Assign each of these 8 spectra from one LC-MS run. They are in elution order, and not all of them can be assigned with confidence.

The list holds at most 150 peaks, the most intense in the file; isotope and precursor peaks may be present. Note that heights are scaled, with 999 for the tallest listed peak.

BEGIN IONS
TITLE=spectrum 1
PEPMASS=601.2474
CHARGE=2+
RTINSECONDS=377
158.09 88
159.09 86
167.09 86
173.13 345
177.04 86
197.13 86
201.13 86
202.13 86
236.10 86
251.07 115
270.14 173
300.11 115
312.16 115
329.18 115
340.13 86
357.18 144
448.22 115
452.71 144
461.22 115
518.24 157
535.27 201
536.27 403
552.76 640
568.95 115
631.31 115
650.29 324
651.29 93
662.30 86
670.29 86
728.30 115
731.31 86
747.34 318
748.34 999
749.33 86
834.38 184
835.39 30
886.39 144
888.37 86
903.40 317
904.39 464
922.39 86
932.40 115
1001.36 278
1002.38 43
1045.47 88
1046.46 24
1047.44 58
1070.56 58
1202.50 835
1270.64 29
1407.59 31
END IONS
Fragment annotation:
- y(3) +SWR, 448.22
- y(4) +S, 535.27
- y(5) +D, 650.29
- y(6) +P, 747.34
- y(7) +S, 834.38
- y(8) +S[Phospho], 1001.36
- y(1)-NH3, 158.09
- y(4)-NH3, 518.24
- y(8)-H3PO4, 903.40
- b(3)-H3PO4, 270.14
- b(4)-H3PO4, 357.18
- a(2), 173.13
- a(3), 340.13
- immonium W, 159.09
- y(5) M+1, 651.29
Top hit: SLS[Phospho]SPDSSWR (90%)
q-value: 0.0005 | Order taken from the database: S1-L2, S8-R10

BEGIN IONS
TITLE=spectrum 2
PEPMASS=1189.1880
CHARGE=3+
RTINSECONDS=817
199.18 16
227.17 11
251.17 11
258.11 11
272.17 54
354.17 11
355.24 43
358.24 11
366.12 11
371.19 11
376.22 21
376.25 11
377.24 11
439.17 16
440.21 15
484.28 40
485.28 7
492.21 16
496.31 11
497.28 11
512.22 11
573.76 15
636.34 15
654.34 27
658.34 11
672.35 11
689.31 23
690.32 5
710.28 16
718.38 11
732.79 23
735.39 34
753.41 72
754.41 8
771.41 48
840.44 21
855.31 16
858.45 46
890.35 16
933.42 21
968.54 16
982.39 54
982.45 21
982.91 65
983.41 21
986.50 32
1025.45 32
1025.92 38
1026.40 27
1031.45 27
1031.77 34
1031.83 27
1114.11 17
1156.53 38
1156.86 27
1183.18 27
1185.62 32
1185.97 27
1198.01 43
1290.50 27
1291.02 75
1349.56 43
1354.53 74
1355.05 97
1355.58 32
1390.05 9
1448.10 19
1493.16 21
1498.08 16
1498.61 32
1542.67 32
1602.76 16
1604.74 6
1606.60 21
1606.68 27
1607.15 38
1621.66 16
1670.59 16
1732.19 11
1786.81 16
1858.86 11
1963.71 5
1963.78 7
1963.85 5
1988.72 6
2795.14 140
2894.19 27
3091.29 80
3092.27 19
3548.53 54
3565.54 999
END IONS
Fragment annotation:
- y(2) +PR, 272.17
- y(3) +S[Phospho], 439.17
- y(8) 2+, 492.21
- y(9) 2+ +Y, 573.76
- y(12) 2+ +GTC[Carbamidomethyl], 732.79
- y(15) 2+ +AED, 890.35
- y(17) +PS, 1963.78
- y(17) 2+, 982.39
- y(18) 2+ +S, 1025.92
- y(23) 2+, 1290.50
- y(25) 2+ +GA, 1354.53
- y(26) +S, 2795.14
- y(27) +V, 2894.19
- b(2) +LL, 227.17
- b(4) +QE, 484.28
- b(6) +ST, 672.35
- b(7) +V, 771.41
- b(8) +S, 858.45
- b(10) +GA, 986.50
- b(16), 1602.76
- b(18) +PS, 1786.81
- y(17)-H3PO4 2+, 933.42
- b(6)-H2O, 654.34
- b(7)-H2O, 753.41
- b(8)-H2O, 840.44
- a(2), 199.18
- parent-H3PO4 3+, 1156.53
- parent-H2O 3+, 1183.18
- parent, 3565.54
- int(LQE), 371.19
- b(4) M+1, 485.28
- b(7)-H2O M+1, 754.41
- parent-H3PO4 3+ M+1, 1156.86
Top hit: LLQESTVSGAADNQTSPSAEDGTC[Carbamidomethyl]YETSARS[Phospho]PR (85%)
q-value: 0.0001 | Order taken from the database: Q3-E4, S5-T6, G9-A10, A11-T15, P17-S18, A19-D21, G22-C24, E26-R30, P32-R33

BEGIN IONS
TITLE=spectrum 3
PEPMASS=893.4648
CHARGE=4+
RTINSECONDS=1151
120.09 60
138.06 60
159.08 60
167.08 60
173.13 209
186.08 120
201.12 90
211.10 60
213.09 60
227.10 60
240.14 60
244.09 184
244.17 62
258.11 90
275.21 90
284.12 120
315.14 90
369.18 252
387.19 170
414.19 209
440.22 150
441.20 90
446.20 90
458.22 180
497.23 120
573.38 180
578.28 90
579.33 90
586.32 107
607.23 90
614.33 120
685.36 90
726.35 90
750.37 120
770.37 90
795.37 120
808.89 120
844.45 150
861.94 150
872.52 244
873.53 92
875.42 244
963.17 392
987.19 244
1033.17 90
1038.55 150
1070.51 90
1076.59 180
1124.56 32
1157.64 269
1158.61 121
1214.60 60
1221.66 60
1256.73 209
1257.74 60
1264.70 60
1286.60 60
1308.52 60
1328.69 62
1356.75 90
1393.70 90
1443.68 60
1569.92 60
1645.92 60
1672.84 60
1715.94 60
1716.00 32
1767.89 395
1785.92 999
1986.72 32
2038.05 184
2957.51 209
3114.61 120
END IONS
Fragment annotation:
- y(2) +KK, 275.21
- y(5) +NAI, 573.38
- y(8) +AEV, 872.52
- y(11) +GDL, 1157.64
- y(11) 2+, 579.33
- y(12) +V, 1256.73
- y(17), 1715.94
- y(20) +NAH, 2038.05
- y(25) 2+, 1328.69
- y(28) +ATE, 2957.51
- y(30) 3+ +GV, 1038.55
- b(2) +SL, 201.12
- b(4) +AD, 387.19
- b(5) +A, 458.22
- b(7) +GV, 614.33
- b(8) +A, 685.36
- b(4)-H2O, 369.18
- b(5)-H2O, 440.22
- b(6)-H2O, 497.23
- a(2), 173.13
- a(3), 244.17
- a(7), 586.32
- parent 2+, 1785.92
- int(DAG), 244.09
- int(ADA), 258.11
- y(8) M+1, 873.53
- y(12) M+1, 1257.74
Top hit: SLADAGVATEEVNYINAHATSTVVGDLAEVNAIKK (90%)
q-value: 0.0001 | Order taken from the database: S1-L2, A3-D4, G6-V7, T9-E10, E11-I15, N16-H18, A19-V23, G25-L27, A28-V30, N31-I33

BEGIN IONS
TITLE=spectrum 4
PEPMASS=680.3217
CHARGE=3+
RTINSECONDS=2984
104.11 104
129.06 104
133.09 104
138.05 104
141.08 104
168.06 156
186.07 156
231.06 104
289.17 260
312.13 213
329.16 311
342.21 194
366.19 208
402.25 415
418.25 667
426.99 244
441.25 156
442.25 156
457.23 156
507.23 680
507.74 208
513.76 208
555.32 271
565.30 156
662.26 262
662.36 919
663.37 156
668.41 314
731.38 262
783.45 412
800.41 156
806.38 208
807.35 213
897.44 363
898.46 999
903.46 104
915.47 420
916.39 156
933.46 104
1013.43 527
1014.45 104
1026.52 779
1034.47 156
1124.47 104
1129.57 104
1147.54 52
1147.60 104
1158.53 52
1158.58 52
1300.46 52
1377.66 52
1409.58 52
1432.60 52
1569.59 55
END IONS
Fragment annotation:
- y(3) +GGR, 289.17
- y(4) +L, 402.25
- y(6) +PY, 662.36
- y(8) +SS[Phospho], 916.39
- y(9) +P, 1013.43
- y(9) 2+, 507.23
- b(3) +GRD, 329.16
- b(4) +I, 442.25
- b(5) +L, 555.32
- b(6) +L, 668.41
- b(7) +D, 783.45
- b(8) +D, 898.46
- b(9) +Q, 1026.52
- b(9) 2+, 513.76
- y(7)-H3PO4, 731.38
- y(7)-H3PO4 2+, 366.19
- y(9)-H3PO4, 915.47
- y(10)-NH3, 1124.47
- b(3)-NH3, 312.13
- int(DD), 231.06
- int(LLDD), 457.23
Top hit: GRDILLDDQPSS[Phospho]PYLGGR (98%)
Order taken from the database: G1-D3, S11-S12, P13-Y14, G16-R18

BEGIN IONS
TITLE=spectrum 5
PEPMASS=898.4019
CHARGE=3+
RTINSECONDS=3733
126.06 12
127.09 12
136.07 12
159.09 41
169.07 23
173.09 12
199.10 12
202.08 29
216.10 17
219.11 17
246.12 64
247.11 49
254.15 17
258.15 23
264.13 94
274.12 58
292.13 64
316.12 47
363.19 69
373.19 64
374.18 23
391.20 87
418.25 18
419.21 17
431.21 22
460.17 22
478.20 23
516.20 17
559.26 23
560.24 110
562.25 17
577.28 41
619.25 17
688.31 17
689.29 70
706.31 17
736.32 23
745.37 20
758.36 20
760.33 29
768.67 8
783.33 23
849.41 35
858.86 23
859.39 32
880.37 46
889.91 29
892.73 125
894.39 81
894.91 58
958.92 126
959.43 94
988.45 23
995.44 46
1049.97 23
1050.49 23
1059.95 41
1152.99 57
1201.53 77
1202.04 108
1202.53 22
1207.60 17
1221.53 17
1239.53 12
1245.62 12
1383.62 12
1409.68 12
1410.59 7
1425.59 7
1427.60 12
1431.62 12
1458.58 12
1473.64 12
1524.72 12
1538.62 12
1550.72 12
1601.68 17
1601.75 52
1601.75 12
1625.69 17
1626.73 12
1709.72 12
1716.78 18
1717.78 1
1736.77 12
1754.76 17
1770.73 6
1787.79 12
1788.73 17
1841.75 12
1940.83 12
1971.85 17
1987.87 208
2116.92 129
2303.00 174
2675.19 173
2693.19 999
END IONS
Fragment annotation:
- y(10), 1207.60
- y(14), 1601.75
- y(15) +D, 1716.78
- y(15) 2+, 858.86
- y(16) +A, 1787.79
- y(16) 2+, 894.39
- y(17) 2+ +E, 958.92
- y(18) +A, 1987.87
- y(19) +E, 2116.92
- y(20) +W, 2303.00
- y(21) 2+ +V, 1201.53
- b(2) +QY, 292.13
- b(3) +V, 391.20
- b(4) +W, 577.28
- b(5) +E, 706.31
- y(2)-H2O, 258.15
- y(19)-H2O 2+, 1049.97
- b(2)-H2O, 274.12
- b(3)-H2O, 373.19
- b(4)-H2O, 559.26
- b(4)-NH3, 560.24
- b(5)-H2O, 688.31
- b(5)-NH3, 689.29
- b(6)-NH3, 760.33
- a(2), 264.13
- parent-NH3 3+, 892.73
- parent, 2693.19
- immonium W, 159.09
- y(17) 2+ M+1, 959.43
- y(15) M+1, 1717.78
Top hit: QYVWEAEADSGSYTIREETDSEK (90%)
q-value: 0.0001 | Order taken from the database: Q1-Y2, S10-Y13, T14-K23

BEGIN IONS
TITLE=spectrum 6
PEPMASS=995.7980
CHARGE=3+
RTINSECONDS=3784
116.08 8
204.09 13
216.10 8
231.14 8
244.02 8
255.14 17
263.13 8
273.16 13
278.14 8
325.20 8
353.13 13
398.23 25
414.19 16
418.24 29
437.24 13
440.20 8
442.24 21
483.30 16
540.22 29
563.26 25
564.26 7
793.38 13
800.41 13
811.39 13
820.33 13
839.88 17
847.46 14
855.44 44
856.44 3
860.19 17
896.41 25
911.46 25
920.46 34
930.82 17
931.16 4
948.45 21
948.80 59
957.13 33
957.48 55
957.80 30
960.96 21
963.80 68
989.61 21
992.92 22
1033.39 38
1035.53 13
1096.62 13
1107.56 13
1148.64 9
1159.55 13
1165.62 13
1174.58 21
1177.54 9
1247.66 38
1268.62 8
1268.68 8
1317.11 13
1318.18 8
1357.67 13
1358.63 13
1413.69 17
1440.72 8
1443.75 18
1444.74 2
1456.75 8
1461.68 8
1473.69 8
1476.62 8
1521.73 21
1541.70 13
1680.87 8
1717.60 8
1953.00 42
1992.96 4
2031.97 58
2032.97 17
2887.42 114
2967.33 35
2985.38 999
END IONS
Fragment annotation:
- y(4), 540.22
- b(3) +KGS, 273.16
- b(5) +PL, 483.30
- b(14), 1541.70
- b(15) 2+ +H, 839.88
- b(16) 2+ +I, 896.41
- b(21) 2+, 1159.55
- y(4)-H3PO4, 442.24
- y(8)-H3PO4, 855.44
- y(10)-NH3, 1177.54
- b(3)-H2O, 255.14
- b(14)-H3PO4, 1443.75
- b(17)-H3PO4 2+, 911.46
- b(22)-H3PO4 2+, 1174.58
- parent, 2985.38
- y(8)-H3PO4 M+1, 856.44
- b(14)-H3PO4 M+1, 1444.74
Top hit: KGSPLPS[Phospho]SYTLDSQHIQIPTSQPTS[Phospho]R (15%); alternatively KGSPLPSS[Phospho]YTLDSQHIQIPTSQPTS[Phospho]R (10%); alternatively KGSPLPSSY[Phospho]TLDSQHIQIPTSQPTS[Phospho]R (10%); alternatively KGSPLPSSYTLDS[Phospho]QHIQIPTSQPTS[Phospho]R (10%)
The peaks do not settle the modification site.

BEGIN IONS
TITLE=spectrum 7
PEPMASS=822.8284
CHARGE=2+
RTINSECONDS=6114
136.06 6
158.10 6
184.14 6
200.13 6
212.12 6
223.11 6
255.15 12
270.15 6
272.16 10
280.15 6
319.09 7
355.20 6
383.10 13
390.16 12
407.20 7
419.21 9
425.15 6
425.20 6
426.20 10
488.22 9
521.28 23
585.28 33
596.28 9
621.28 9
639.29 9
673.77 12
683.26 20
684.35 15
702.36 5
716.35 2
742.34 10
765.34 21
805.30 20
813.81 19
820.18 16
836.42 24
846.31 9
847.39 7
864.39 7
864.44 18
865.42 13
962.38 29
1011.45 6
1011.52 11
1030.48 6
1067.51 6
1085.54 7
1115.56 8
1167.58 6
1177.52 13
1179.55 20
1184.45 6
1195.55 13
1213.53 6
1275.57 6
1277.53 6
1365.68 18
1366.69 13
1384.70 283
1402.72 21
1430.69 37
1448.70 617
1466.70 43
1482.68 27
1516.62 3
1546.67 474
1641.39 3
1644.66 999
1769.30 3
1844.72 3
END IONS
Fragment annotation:
- y(3) +M[Oxidation]PR, 419.21
- y(5) +PS[Phospho], 683.26
- y(6) +Y, 846.31
- y(10), 1277.53
- b(8), 962.38
- y(2)-NH3, 255.15
- y(4)-H3PO4, 488.22
- y(5)-H3PO4, 585.28
- y(10)-H3PO4, 1179.55
- y(10)-CH4SO, 1213.53
- y(11)-H3PO4 2+, 673.77
- parent-H2O 2+, 813.81
- parent, 1644.66
Top hit: SLS[Phospho]SSTRYPS[Phospho]M[Oxidation]PR (50%); alternatively S[Phospho]LSSSTRYPS[Phospho]M[Oxidation]PR (25%); alternatively SLSS[Phospho]STRYPS[Phospho]M[Oxidation]PR (5%)
The peaks do not settle the modification site.

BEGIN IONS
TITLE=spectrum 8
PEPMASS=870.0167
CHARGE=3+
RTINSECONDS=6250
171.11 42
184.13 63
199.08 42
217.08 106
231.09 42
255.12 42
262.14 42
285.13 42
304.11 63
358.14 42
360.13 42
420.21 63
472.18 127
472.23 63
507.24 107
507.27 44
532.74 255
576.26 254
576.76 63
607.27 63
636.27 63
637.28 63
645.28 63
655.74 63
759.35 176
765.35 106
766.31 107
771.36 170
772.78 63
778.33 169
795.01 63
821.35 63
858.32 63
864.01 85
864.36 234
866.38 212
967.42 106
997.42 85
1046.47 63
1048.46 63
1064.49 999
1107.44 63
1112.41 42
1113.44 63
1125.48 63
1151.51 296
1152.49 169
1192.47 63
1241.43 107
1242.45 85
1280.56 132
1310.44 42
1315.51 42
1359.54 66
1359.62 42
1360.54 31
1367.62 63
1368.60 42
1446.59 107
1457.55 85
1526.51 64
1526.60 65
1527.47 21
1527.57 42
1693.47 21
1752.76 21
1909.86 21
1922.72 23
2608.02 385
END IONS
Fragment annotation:
- y(2) +DK, 262.14
- y(4) +SA, 420.21
- y(5) +S, 507.24
- y(8) +TEE, 866.38
- y(9) +T, 967.42
- y(10) +P, 1064.49
- y(10) 2+, 532.74
- y(11) +S, 1151.51
- y(11) 2+, 576.26
- y(12) +E, 1280.56
- b(8), 759.35
- b(11) +S[Phospho]AD, 1112.41
- b(14) +ESE, 1457.55
- y(10)-H2O, 1046.47
- b(14)-H3PO4, 1359.54
- b(15)-H3PO4, 1446.59
- parent-H2O 3+, 864.01
- parent, 2608.02
- int(ES), 217.08
- int(DST), 304.11
- int(PTTEES), 645.28
- y(11) 2+ M+1, 576.76
- b(14)-H3PO4 M+1, 1360.54
Top hit: AVGEDSTVS[Phospho]ADESESPTTEESSADK (70%); alternatively AVGEDSTVSADES[Phospho]ESPTTEESSADK (5%); alternatively AVGEDS[Phospho]TVSADESESPTTEESSADK (5%)
The peaks do not settle the modification site.

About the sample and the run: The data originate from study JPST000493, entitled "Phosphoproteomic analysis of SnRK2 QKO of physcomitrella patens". Digested with trypsin. The experiment used TripleTOF 5600 as its mass spectrometer.